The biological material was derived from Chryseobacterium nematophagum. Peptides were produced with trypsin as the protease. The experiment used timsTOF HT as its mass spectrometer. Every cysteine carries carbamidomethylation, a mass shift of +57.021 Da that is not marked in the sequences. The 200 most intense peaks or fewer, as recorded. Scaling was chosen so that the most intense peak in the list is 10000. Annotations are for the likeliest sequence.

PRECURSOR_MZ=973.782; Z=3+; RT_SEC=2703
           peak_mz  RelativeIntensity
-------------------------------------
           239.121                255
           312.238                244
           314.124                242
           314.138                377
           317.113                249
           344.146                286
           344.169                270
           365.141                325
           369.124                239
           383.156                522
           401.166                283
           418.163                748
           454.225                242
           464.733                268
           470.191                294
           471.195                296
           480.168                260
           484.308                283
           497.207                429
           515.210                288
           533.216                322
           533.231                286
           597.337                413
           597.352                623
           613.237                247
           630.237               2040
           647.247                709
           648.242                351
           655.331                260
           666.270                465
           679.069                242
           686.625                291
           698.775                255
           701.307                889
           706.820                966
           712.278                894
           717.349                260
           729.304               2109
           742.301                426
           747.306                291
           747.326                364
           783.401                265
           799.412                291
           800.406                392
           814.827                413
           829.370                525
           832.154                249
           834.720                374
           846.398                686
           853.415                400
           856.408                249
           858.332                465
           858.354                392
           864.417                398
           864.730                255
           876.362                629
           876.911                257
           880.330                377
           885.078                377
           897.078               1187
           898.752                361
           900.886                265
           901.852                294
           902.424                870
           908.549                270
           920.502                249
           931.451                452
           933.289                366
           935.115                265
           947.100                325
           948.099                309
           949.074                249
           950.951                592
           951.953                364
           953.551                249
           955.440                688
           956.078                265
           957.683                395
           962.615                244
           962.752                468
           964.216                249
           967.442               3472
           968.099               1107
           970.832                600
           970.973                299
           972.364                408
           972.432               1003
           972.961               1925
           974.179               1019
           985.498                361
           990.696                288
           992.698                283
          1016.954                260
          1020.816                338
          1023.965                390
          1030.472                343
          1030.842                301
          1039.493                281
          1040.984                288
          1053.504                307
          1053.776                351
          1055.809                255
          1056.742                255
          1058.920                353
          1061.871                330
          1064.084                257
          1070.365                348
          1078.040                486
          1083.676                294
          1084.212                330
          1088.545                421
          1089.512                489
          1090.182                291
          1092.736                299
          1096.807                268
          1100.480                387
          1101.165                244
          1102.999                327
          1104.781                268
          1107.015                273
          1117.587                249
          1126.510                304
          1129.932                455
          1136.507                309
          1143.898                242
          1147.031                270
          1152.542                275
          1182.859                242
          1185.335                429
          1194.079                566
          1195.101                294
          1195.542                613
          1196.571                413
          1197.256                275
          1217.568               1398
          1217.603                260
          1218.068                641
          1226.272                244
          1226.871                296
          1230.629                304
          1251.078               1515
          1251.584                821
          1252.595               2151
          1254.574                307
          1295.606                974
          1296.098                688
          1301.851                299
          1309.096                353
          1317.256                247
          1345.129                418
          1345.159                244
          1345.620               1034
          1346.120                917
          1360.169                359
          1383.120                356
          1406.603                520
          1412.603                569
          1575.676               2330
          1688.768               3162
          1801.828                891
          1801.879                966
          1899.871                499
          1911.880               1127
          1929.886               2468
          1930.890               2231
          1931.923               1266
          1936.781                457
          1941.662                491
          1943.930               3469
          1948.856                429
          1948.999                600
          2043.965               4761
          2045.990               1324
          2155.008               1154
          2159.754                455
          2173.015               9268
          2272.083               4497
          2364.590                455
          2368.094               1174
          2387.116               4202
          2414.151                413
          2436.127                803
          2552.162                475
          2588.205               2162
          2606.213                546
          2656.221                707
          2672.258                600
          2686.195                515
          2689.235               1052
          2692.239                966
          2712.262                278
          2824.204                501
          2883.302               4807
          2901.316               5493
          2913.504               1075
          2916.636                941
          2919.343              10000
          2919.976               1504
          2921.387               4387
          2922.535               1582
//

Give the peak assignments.
597.352 → y5+
799.412 → y7+ +SD
1195.542 → y10+ +VCH
1252.595 → y11+ +G
1412.603 → y12+ +C
706.820 → y12++
1575.676 → y13+ +Y
1688.768 → y14+ +L
1801.828 → y15+ +I
2043.965 → y17+ +IE
2173.015 → y18+ +E
2272.083 → y19+ +V
2387.116 → y20+ +D
1194.079 → y20++
1251.078 → y21++ +N
2588.205 → y22+ +S
2689.235 → y23+ +T
1345.129 → y23++
533.216 → b5+
648.242 → b6+ +D
747.326 → b7+ +V
876.362 → b8+ +E
2155.008 → y18-H2O+
2672.258 → y23-NH3+
314.138 → b3-H2O+
401.166 → b4-H2O+
515.210 → b5-H2O+
630.237 → b6-H2O+
729.304 → b7-H2O+
858.354 → b8-H2O+
1100.480 → b10-H2O+
2656.221 → b23-H2O+
968.099 → parent-NH3+++
2919.343 → parent+
344.146 → DVE internal
1251.584 → y21++ isotope
1345.620 → y23++ isotope
1346.120 → y23++ 2nd isotope

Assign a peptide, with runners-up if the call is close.
ETTSNDVEIEILYCGVCHSDLHTAR
Confidence in the match: almost certain, 99%
Not ruled out: -

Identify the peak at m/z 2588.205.
That peak, m/z 2588.205, is y22+: the last 22 residues (SNDVEIEILYCGVCHSDLHTAR), charge 1+.

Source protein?
NAD(P)-dependent alcohol dehydrogenase (D1632_17115, A0A3M7L7U6), residues 27 to 51; number of other genes with the same peptide: 1.

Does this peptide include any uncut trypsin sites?
Count: 0.

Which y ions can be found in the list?
y5, y7, y10, y11, y12, y13, y14, y15, y17, y18, y19, y20, y21, y22 and y23.